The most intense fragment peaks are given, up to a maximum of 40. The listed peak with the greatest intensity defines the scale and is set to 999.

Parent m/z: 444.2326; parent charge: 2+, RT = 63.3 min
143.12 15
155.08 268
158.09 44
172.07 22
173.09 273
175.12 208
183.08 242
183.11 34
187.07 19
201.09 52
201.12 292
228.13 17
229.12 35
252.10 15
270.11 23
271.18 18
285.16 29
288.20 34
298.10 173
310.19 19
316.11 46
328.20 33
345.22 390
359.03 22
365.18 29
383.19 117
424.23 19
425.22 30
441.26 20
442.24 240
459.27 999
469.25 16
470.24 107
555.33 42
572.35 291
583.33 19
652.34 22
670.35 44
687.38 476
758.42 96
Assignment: EADINGLR 90%; alternatively EADLNGLR 10%
Leucine and isoleucine cannot be told apart here.
Measured neutral mass: 886.451 Da
Order not fixed by the main ion series: none
Fragment ions (best match): {"175.12": "y1", "288.20": "y2", "345.22": "y3", "459.27": "y4", "572.35": "y5", "687.38": "y6", "758.42": "y7", "201.09": "b2", "316.11": "b3", "158.09": "y1-NH3", "271.18": "y2-NH3", "328.20": "y3-NH3", "441.26": "y4-H2O", "442.24": "y4-NH3", "555.33": "y5-NH3", "670.35": "y6-NH3", "183.08": "b2-H2O", "298.10": "b3-H2O", "173.09": "a2", "172.07": "int. NG", "187.07": "int. AD", "201.12": "int. DI-CO", "228.13": "int. IN", "229.12": "int. DI", "285.16": "int. ING"}

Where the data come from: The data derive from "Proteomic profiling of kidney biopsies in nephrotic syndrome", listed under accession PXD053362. The sample is from Homo sapiens. The sample: material: laser-microdissected kidney biopsy tissue (FFPE); clinical group: idiopathic nephrotic syndrome. The peptides result from digestion with trypsin. Spectra were acquired by HCD fragmentation; the instrument was Orbitrap Exploris 480.